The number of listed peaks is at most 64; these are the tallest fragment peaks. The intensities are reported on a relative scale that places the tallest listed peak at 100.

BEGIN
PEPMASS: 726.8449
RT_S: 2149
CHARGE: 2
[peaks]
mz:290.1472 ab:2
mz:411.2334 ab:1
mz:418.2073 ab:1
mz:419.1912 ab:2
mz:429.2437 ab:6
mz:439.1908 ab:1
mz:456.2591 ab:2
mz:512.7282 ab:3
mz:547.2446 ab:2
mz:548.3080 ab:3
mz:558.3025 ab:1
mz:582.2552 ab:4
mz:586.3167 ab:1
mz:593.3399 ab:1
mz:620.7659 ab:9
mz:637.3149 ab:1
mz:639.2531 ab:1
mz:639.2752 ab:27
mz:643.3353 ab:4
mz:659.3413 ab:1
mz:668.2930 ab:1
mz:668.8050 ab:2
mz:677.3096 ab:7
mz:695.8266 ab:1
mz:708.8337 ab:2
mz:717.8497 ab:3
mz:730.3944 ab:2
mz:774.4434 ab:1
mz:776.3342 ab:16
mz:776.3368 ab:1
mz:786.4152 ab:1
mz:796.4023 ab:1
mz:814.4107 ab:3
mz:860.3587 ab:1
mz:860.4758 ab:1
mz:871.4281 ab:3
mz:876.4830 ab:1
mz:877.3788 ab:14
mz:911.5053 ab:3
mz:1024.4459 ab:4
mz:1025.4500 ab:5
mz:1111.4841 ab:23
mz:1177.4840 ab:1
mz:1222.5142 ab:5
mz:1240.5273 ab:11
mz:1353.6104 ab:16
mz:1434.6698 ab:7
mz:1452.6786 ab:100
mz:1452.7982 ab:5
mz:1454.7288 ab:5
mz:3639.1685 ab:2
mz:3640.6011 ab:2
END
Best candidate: VLESFTHGYEDR
Assignment confidence: almost certain, 99%
Calculated mass: 1451.6681 Da
Precursor mass error: +4.9 ppm
Matched intensity: 80%
Bond coverage: 10 of 11
Observed mass: 1451.675 Da
Order not shown by the fragments: D11-R12
Fragment assignments: 290.1472 y2 | 419.1912 y3 | 439.1908 y7++ | 512.7282 y8++ | 547.2446 y9-H2O++ | 582.2552 y4 | 620.7659 y10++ | 639.2752 y5 | 659.3413 b6-H2O | 677.3096 y11++ | 776.3342 y6 | 786.4152 a7 | 796.4023 b7-H2O | 814.4107 b7 | 860.3587 y7-NH3 | 871.4281 b8 | 877.3788 y7 | 1024.4459 y8 | 1025.4500 y8 13C | 1111.4841 y9 | 1222.5142 y10-H2O | 1240.5273 y10 | 1353.6104 y11 | 1452.6786 precursor

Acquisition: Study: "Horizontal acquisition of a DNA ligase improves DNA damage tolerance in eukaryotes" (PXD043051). The specimen is from Adineta vaga. Experimental condition: material: whole animal soluble protein extract. enzyme=trypsin. The measurements were made on timsTOF Pro.